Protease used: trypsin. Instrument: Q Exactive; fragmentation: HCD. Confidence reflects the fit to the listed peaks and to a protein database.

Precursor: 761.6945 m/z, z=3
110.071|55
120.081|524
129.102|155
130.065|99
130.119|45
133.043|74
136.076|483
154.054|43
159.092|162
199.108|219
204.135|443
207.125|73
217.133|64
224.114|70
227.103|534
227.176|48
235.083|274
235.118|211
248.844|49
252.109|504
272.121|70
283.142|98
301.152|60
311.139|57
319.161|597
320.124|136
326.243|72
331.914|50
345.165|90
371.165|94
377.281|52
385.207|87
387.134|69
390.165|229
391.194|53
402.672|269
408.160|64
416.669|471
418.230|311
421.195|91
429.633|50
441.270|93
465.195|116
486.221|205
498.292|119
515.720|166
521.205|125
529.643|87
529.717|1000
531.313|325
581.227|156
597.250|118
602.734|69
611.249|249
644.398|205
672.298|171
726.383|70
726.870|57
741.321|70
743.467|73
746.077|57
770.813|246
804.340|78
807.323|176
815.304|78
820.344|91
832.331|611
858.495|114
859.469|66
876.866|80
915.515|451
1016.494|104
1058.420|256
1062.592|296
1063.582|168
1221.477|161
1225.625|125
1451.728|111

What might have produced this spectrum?
NHPHWC(+57.02)PEYFGDVILVN(+0.98)GK - confident, 99%

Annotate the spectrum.
y2 = 204.135, y3 = 319.161, y4 = 418.230, y5 = 531.313, y6 = 644.398, y7 = 743.467, y8 = 858.495, y9 = 915.515, y10 = 1062.592, y17++ = 1016.494, b2 = 252.109, b4 = 486.221, b5 = 672.298, b6 = 832.331, b6++ = 416.669, b7++ = 465.195, b8 = 1058.420, b8++ = 529.717, b9++ = 611.249, b12++ = 770.813, b13++ = 820.344, y1-H2O = 129.102, y3-H2O = 301.152, b2-NH3 = 235.083, b6-NH3 = 815.304, b6-NH3++ = 408.160, b8-NH3++ = 521.205, b9-NH3++ = 602.734, a2 = 224.114, a6 = 804.340, internal-PE-CO = 199.108, internal-HP-CO = 207.125, internal-PE = 227.103, internal-IL = 227.176, internal-HP = 235.118, internal-YF-CO = 283.142, internal-YF = 311.139, internal-FGD = 320.124, internal-VIL = 326.243, internal-GDVI = 385.207, internal-C(+57.02)PE = 387.134, internal-PEY = 390.165, internal-PHW = 421.195, internal-DVIL = 441.270, internal-PHWC(+57.02) = 581.227, internal-PHWC(+57.02)PE = 807.323, H immonium = 110.071, F immonium = 120.081, C(cam) immonium = 133.043, Y immonium = 136.076, W immonium = 159.092

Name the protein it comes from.
Plastocyanin-like domain-containing protein (LOC112273318, A0A2K1IW34), residues 259 to 277.

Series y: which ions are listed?
y2, y3, y4, y5, y6, y7, y8, y9, y10 and y17.